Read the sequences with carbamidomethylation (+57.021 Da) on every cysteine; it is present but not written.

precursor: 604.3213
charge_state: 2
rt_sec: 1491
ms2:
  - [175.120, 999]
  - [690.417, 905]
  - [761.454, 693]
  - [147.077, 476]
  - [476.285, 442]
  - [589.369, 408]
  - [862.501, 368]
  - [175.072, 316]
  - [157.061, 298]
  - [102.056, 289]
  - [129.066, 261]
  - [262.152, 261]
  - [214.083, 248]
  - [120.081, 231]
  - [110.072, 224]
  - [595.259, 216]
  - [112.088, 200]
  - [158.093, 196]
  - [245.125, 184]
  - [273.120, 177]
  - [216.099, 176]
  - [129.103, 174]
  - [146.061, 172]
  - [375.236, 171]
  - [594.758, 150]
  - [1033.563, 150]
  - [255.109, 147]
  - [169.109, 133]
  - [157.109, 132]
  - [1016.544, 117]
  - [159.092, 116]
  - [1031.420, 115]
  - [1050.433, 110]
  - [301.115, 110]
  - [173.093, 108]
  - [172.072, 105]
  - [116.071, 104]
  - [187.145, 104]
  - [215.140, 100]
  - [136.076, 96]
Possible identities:
- SSGNTATLTISR 0.99
Modifications: none; Elemental formula: C48H86N16O20; Intensity explained: 75%; Cleavages seen: 9 of 11; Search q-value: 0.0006; Protein match: Ig-like domain-containing protein (A0A3Q2I2H1); Organism: Equus caballus; Specificity: one end was not made by the enzyme; Residues whose order the peaks leave open: G3-N4
Identified fragments: 112.088 [immonium R-NH3], 147.077 [a(2)], 157.061 [b(2)-H2O], 157.109 [y(1)-H2O], 158.093 [y(1)-NH3], 172.072 [internal GN], 173.093 [internal TA], 175.072 [b(2)], 175.120 [y(1)], 187.145 [internal TL-CO], 214.083 [b(3)-H2O], 215.140 [internal TL], 216.099 [internal NT], 245.125 [y(2)-NH3], 255.109 [internal GNT-H2O], 262.152 [y(2)], 273.120 [internal GNT], 375.236 [y(3)], 476.285 [y(4)], 589.369 [y(5)], 690.417 [y(6)], 761.454 [y(7)], 862.501 [y(8)], 1016.544 [y(10)-NH3], 1033.563 [y(10)]

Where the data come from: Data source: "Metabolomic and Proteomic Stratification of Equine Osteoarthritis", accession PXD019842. The sample was taken from Equus caballus. Recorded for this sample: material: synovial fluid; extract: native (no depletion). Enzyme: trypsin. For these measurements the instrument was Q Exactive.